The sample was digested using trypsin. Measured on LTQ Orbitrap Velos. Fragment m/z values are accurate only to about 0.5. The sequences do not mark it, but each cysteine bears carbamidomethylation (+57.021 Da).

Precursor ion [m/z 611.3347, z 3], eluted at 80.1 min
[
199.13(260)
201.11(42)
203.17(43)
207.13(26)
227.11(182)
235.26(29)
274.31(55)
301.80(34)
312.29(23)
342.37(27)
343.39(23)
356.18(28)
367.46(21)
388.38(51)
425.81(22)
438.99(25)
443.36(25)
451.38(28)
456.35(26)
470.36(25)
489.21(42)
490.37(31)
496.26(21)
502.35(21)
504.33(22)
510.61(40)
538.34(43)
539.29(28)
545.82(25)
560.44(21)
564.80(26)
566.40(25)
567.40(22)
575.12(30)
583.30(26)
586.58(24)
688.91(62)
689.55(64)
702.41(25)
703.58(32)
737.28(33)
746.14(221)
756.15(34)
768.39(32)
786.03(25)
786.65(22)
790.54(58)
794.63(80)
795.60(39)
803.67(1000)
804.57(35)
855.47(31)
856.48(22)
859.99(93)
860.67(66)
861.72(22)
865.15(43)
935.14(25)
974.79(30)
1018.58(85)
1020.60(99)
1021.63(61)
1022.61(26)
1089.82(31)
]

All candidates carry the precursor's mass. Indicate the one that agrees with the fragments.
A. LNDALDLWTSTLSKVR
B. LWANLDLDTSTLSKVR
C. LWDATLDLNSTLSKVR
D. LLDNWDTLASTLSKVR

D, namely LLDNWDTLASTLSKVR. The b and y ion matches total 8 for A, 7 for B, 7 for C and 15 for D.

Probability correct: 0.99
Annotation: y2 274.31; y4 489.21; y6 703.58; y7 790.54; y10²⁺ 538.34; y12²⁺ 688.91; y13²⁺ 746.14; y14²⁺ 803.67; y15²⁺ 859.99; b2 227.11; b4 456.35; a2 199.13